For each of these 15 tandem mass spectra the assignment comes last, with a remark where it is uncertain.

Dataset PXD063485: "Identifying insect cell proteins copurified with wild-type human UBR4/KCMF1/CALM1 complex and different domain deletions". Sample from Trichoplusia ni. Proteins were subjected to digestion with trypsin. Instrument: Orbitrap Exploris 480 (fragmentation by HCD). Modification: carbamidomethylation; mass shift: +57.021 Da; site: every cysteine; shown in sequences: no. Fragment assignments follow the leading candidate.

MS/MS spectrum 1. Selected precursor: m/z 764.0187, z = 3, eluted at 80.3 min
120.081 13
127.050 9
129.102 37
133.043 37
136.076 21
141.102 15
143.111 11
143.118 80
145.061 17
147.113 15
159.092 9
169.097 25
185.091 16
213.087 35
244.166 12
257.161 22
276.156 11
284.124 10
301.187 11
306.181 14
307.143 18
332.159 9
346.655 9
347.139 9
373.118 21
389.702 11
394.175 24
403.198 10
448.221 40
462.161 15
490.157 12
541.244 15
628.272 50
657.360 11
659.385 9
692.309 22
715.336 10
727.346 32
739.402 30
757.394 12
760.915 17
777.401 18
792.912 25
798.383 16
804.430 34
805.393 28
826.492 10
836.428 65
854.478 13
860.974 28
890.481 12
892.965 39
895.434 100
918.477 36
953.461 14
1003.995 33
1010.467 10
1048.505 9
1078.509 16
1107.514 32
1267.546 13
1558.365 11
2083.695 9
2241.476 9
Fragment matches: none
Peptide call: no peptide assigned

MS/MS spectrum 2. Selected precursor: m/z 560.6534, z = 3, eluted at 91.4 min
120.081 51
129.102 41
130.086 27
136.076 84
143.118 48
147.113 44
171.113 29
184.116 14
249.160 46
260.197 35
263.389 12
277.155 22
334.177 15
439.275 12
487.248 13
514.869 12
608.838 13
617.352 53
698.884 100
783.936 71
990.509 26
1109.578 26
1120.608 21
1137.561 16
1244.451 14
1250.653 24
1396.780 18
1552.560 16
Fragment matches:
| m/z | ion |
|---|---|
| 120.081 | immonium F |
| 129.102 | y_1-H2O |
| 130.086 | y_1-NH3 |
| 136.076 | immonium Y |
| 143.118 | a_2 |
| 147.113 | y_1 |
| 171.113 | b_2 |
| 249.160 | internal-IY-CO |
| 260.197 | y_2 |
| 277.155 | internal-IY |
| 334.177 | internal-GIY |
| 608.838 | y_10-NH3 2+ |
| 617.352 | y_10 2+ |
| 698.884 | y_11 2+ |
| 783.936 | y_13 2+ |
| 1120.608 | y_9 |
Peptide call: LGIYIETRVNNFLK
Confidence: 99%
Elemental formula: C78H126N20O21; Theoretical neutral mass: 1678.9406 Da; Taxon: Trichoplusia ni

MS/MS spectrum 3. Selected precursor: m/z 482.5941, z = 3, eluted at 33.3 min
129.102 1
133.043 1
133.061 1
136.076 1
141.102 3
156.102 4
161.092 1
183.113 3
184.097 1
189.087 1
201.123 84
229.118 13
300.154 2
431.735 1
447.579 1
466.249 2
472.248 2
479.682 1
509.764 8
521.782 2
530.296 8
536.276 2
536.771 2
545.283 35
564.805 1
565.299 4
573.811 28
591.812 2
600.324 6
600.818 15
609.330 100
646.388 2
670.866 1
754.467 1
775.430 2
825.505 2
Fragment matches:
| m/z | ion |
|---|---|
| 129.102 | y_1-H2O |
| 133.043 | immonium C(cam) |
| 201.123 | a_2 |
| 229.118 | b_2 |
| 300.154 | b_3 |
| 521.782 | y_9-NH3 2+ |
| 530.296 | y_9 2+ |
| 564.805 | y_10-H2O 2+ |
| 565.299 | y_10-NH3 2+ |
| 573.811 | y_10 2+ |
| 600.324 | y_11-H2O 2+ |
| 600.818 | y_11-NH3 2+ |
| 609.330 | y_11 2+ |
| 754.467 | y_6-NH3 |
| 825.505 | y_7-NH3 |
Peptide call: DIASGCAALRRQK
Confidence: 80%

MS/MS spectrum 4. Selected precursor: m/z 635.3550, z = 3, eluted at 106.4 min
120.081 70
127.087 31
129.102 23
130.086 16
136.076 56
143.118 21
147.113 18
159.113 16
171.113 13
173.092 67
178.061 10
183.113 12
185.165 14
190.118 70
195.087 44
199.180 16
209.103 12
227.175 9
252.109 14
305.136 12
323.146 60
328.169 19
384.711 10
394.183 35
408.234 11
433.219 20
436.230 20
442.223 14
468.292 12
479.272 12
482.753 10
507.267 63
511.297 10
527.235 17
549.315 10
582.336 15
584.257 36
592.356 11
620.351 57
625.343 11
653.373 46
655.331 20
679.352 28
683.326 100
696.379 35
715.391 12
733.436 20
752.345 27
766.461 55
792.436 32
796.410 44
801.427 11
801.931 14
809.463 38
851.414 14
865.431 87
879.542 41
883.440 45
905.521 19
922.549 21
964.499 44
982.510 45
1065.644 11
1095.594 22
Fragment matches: none
Peptide call: no confident match

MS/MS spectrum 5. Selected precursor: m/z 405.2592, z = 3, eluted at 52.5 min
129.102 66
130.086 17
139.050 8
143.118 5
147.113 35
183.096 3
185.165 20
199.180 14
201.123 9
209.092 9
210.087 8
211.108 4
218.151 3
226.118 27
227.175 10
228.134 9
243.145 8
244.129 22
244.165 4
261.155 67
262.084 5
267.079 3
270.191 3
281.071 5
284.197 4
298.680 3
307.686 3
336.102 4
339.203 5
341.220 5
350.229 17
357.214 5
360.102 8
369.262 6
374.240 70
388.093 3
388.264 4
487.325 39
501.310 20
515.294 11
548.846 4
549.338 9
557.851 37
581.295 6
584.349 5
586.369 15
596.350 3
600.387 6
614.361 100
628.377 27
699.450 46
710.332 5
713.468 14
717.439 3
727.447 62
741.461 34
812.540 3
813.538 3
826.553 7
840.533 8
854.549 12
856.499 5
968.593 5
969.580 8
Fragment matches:
| m/z | ion |
|---|---|
| 129.102 | y_1-H2O |
| 130.086 | y_1-NH3 |
| 147.113 | y_1 |
| 185.165 | a_2 |
| 199.180 | internal-LI-CO |
| 227.175 | internal-LI |
| 228.134 | internal-LN |
| 243.145 | y_2-H2O |
| 244.129 | y_2-NH3 |
| 244.165 | y_4 2+ |
| 261.155 | y_2 |
| 270.191 | internal-IR |
| 284.197 | internal-GLI |
| 298.680 | b_6-H2O 2+ |
| 307.686 | b_6 2+ |
| 341.220 | internal-ILN |
| 357.214 | y_3-NH3 |
| 369.262 | b_3 |
| 374.240 | y_3 |
| 487.325 | y_4 |
| 501.310 | y_9 2+ |
| 548.846 | y_10-H2O 2+ |
| 549.338 | y_10-NH3 2+ |
| 557.851 | y_10 2+ |
| 586.369 | a_6 |
| 596.350 | b_6-H2O |
| 614.361 | b_6 |
| 699.450 | a_7 |
| 727.447 | b_7 |
| 812.540 | a_8 |
| 813.538 | a_8 13C |
| 840.533 | b_8 |
Peptide call: VIRTSGLILNK
Confidence: 98%
Elemental formula: C54H100N16O15; Theoretical neutral mass: 1212.7554 Da; Taxon: Trichoplusia ni

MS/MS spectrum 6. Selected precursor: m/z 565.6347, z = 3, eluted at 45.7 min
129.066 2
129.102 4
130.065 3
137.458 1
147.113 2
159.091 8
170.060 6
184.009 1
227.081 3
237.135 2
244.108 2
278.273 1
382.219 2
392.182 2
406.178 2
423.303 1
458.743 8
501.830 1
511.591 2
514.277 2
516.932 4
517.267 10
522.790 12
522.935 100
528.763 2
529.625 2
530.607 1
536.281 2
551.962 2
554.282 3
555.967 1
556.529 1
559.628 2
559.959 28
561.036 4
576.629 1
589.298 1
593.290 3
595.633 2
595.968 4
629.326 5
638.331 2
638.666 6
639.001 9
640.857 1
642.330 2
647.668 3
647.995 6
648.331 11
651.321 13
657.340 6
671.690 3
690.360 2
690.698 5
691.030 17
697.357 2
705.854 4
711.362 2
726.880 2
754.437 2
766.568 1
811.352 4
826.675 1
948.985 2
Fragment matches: none
Peptide call: no confident match

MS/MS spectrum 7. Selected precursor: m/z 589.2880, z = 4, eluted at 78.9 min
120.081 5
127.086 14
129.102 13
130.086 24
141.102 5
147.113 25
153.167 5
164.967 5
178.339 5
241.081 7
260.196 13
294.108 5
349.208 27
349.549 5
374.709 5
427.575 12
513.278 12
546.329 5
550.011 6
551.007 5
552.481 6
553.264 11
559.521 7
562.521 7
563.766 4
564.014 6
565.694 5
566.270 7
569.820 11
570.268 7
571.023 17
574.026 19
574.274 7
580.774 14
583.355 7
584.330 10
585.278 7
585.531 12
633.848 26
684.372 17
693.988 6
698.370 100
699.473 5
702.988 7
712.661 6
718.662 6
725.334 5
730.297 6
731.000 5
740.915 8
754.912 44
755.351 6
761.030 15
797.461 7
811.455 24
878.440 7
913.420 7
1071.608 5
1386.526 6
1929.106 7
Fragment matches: none
Peptide call: unassigned

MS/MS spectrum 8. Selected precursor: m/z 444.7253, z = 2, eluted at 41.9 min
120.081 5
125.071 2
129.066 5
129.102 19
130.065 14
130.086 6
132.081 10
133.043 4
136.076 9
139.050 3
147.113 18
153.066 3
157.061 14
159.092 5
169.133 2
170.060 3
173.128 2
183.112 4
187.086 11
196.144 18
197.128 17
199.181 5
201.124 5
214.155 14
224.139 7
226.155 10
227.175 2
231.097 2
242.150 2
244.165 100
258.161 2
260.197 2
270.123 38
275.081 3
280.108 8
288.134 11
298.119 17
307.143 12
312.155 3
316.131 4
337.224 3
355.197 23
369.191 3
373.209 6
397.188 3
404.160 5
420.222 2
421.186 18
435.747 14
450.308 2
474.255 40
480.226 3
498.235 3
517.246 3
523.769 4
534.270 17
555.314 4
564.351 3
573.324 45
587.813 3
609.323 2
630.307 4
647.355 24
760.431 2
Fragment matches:
| m/z | ion |
|---|---|
| 129.102 | y_1-H2O |
| 130.086 | y_1-NH3 |
| 147.113 | y_1 |
| 159.092 | immonium W |
| 173.128 | internal-VT-CO |
| 183.112 | internal-VT-H2O |
| 201.124 | internal-VT |
| 226.155 | y_2-H2O |
| 231.097 | internal-TE |
| 244.165 | y_2 |
| 288.134 | a_2 |
| 298.119 | b_2-H2O |
| 316.131 | b_2 |
| 355.197 | y_3-H2O |
| 373.209 | y_3 |
| 397.188 | b_3-H2O |
| 474.255 | y_4 |
| 498.235 | b_4-H2O |
| 555.314 | y_5-H2O |
| 573.324 | y_5 |
Peptide call: EWVTEPK
Confidence: 95%
Elemental formula: C41H61N9O13; Theoretical neutral mass: 887.4389 Da; Taxon: Trichoplusia ni

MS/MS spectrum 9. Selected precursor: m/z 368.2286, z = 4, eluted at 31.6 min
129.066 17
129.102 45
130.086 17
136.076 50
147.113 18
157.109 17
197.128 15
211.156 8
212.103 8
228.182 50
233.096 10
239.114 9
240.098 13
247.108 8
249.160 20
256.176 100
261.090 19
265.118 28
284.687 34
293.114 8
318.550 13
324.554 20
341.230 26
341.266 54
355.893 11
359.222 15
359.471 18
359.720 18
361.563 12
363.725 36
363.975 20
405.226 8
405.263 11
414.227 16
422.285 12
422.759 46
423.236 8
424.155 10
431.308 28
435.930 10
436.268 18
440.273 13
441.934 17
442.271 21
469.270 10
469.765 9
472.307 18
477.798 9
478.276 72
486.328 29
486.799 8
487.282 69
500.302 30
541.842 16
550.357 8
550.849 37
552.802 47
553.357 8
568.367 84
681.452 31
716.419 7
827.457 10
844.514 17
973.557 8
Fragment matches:
| m/z | ion |
|---|---|
| 129.102 | y_1-H2O |
| 130.086 | y_1-NH3 |
| 147.113 | y_1 |
| 239.114 | b_2-H2O |
| 240.098 | b_2-NH3 |
| 324.554 | y_8 3+ |
| 363.725 | precursor-H2O 4+ |
| 363.975 | precursor-NH3 4+ |
| 405.263 | y_10 3+ |
| 431.308 | y_3 |
| 441.934 | b_11 3+ |
| 442.271 | b_11 3+ 13C |
| 486.328 | y_8 2+ |
| 541.842 | y_9-H2O 2+ |
| 550.849 | y_9 2+ |
Peptide call: QQLESRLALRKK
Confidence: 90%
Elemental formula: C63H116N22O18; Theoretical neutral mass: 1468.8838 Da; Taxon: Trichoplusia ni

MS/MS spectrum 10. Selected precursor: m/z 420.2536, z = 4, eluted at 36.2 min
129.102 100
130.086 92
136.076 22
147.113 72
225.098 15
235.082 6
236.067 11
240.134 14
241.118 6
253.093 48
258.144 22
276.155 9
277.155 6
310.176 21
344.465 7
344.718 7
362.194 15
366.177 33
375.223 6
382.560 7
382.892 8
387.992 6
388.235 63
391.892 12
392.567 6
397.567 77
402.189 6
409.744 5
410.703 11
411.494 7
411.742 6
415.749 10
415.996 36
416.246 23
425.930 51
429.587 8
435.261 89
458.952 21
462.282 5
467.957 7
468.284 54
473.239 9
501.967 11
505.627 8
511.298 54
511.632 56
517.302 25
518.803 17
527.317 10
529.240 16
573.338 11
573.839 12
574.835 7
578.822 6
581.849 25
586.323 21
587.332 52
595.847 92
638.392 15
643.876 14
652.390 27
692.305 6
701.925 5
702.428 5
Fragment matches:
| m/z | ion |
|---|---|
| 129.102 | y_1-H2O |
| 130.086 | y_1-NH3 |
| 147.113 | y_1 |
| 258.144 | y_2-H2O |
| 276.155 | y_2 |
| 375.223 | y_3 |
| 387.992 | y_12 4+ |
| 397.567 | b_9 3+ |
| 415.749 | precursor-H2O 4+ |
| 415.996 | precursor-NH3 4+ |
| 416.246 | precursor-NH3 4+ 13C |
| 435.261 | b_10 3+ |
| 468.284 | b_11 3+ |
| 511.298 | b_12 3+ |
| 511.632 | b_12 3+ 13C |
| 518.803 | b_8-NH3 2+ |
| 527.317 | b_8 2+ |
| 587.332 | b_9-NH3 2+ |
| 595.847 | b_9 2+ |
| 643.876 | b_10-NH3 2+ |
| 652.390 | b_10 2+ |
| 701.925 | b_11 2+ |
| 702.428 | b_11 2+ 13C |
Peptide call: ERTRLRIQHLVEK
Confidence: 65%

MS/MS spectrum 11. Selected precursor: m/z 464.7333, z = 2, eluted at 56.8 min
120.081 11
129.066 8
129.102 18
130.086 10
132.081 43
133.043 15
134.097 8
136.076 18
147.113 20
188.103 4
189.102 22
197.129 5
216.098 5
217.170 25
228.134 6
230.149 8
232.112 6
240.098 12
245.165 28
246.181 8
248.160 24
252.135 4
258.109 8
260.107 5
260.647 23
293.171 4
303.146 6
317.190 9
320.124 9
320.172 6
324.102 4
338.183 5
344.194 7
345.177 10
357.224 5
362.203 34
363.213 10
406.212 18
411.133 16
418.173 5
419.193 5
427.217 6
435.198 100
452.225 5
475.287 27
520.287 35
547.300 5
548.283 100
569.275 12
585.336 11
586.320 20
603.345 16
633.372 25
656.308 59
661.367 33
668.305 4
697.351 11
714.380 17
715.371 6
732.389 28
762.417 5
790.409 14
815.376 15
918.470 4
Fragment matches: none
Peptide call: no peptide assigned

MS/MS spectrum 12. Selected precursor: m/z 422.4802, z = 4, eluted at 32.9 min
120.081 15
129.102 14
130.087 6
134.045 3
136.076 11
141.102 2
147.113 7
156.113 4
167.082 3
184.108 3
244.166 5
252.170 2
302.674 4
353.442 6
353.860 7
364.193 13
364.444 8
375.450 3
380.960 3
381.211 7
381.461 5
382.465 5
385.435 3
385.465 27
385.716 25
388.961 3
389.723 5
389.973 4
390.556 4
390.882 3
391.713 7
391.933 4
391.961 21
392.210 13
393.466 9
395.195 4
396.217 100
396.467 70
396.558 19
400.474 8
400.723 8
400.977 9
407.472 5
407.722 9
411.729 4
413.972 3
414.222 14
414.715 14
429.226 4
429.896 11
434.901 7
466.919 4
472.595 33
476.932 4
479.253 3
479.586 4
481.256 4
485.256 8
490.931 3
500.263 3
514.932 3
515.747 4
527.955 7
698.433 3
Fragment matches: none
Peptide call: unassigned

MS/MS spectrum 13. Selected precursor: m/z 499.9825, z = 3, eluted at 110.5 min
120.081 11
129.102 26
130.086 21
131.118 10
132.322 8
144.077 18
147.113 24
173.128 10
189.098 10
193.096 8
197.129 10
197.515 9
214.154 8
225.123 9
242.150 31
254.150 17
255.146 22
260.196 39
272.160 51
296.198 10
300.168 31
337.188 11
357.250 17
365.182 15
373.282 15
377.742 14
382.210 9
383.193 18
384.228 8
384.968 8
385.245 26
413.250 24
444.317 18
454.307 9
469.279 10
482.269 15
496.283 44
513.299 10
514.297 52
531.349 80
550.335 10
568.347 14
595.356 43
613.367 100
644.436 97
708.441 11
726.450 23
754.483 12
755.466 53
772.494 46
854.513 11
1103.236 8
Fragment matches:
| m/z | ion |
|---|---|
| 129.102 | y_1-H2O |
| 130.086 | y_1-NH3 |
| 147.113 | y_1 |
| 214.154 | internal-LQ-CO |
| 242.150 | internal-LQ |
| 254.150 | internal-LSA-H2O |
| 260.196 | y_2 |
| 272.160 | internal-LSA |
| 300.168 | b_2 |
| 373.282 | y_3 |
| 377.742 | y_7-H2O 2+ |
| 385.245 | internal-LSAL |
| 413.250 | b_3 |
| 444.317 | y_4 |
| 496.283 | b_4-H2O |
| 514.297 | b_4 |
| 531.349 | y_5 |
| 595.356 | b_5-H2O |
| 613.367 | b_5 |
| 644.436 | y_6 |
| 708.441 | b_6-H2O |
| 726.450 | b_6 |
| 754.483 | y_7-H2O |
| 755.466 | y_7-NH3 |
| 772.494 | y_7 |
| 854.513 | b_7 |
Peptide call: GK[GG]ITVLQLSALLK
Confidence: 99%
Elemental formula: C68H124N18O19; Theoretical neutral mass: 1496.9290 Da; Taxon: Trichoplusia ni

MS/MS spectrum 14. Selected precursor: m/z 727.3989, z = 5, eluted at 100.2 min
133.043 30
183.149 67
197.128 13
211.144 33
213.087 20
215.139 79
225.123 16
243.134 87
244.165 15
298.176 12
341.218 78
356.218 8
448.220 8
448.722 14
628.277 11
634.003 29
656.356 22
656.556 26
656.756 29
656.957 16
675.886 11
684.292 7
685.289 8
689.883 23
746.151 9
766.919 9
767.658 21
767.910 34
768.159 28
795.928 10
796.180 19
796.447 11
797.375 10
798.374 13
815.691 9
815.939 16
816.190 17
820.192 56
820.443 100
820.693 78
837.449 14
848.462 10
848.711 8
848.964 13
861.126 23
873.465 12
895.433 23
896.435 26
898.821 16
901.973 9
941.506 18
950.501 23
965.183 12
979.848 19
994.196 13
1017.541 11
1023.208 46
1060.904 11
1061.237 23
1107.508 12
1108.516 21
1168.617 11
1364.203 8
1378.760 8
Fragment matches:
| m/z | ion |
|---|---|
| 215.139 | a_2 |
| 225.123 | b_2-H2O |
| 243.134 | b_2 |
| 244.165 | y_2 |
| 298.176 | internal-PLS |
| 341.218 | y_3 |
| 356.218 | b_3 |
| 634.003 | y_17 3+ |
| 656.356 | y_30 5+ |
| 656.556 | y_30 5+ 13C |
| 656.756 | y_30 5+ 13C2 |
| 656.957 | y_30 5+ 13C3 |
| 815.939 | y_14-H2O 2+ |
| 837.449 | y_22 3+ |
| 861.126 | y_23 3+ |
| 873.465 | y_15 2+ |
| 898.821 | y_24 3+ |
| 901.973 | y_16 2+ |
| 941.506 | y_25 3+ |
| 950.501 | y_17 2+ |
| 965.183 | y_26 3+ |
| 994.196 | y_27 3+ |
| 1023.208 | y_28 3+ |
| 1060.904 | y_29 3+ |
| 1061.237 | y_29 3+ 13C |
Peptide call: ELLPLSSAQLAGFRLHPGPLPEQYRYVSATPPK
Confidence: 90%
Elemental formula: C168H262N44O46; Theoretical neutral mass: 3631.9515 Da; Taxon: Trichoplusia ni

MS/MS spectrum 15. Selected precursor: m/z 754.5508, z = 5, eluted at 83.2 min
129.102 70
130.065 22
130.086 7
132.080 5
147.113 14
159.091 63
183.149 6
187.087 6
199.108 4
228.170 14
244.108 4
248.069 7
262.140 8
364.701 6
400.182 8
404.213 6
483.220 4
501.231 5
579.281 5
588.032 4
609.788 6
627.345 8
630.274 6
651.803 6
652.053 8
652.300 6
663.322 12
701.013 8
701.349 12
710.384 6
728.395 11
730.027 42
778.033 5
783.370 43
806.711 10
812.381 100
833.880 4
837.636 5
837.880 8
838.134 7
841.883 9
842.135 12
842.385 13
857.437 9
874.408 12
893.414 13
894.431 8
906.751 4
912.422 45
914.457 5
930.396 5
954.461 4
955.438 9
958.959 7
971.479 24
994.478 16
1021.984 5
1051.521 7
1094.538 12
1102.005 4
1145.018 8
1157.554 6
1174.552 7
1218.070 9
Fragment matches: none
Peptide call: no reliable match